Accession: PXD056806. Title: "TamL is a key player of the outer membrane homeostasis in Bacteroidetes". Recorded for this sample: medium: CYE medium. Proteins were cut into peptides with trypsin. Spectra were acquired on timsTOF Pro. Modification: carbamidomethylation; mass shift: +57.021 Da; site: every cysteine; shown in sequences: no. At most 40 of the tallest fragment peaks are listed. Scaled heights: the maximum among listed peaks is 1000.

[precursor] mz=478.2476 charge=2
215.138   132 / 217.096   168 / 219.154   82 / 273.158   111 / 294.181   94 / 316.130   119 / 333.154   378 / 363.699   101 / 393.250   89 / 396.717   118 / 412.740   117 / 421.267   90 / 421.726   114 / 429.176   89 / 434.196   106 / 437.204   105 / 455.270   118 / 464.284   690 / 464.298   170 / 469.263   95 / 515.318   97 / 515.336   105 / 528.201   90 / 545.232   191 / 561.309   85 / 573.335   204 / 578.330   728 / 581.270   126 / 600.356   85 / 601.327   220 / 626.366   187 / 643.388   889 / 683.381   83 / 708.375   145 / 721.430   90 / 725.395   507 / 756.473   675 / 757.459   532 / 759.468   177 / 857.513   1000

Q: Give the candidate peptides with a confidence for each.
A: ETFNAFVK [99%]

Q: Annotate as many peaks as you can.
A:
333.154 → int FNA
393.250 → y3
464.284 → y4
545.232 → b5-H2O
561.309 → y5-NH3
578.330 → y5
708.375 → y6-NH3
725.395 → y6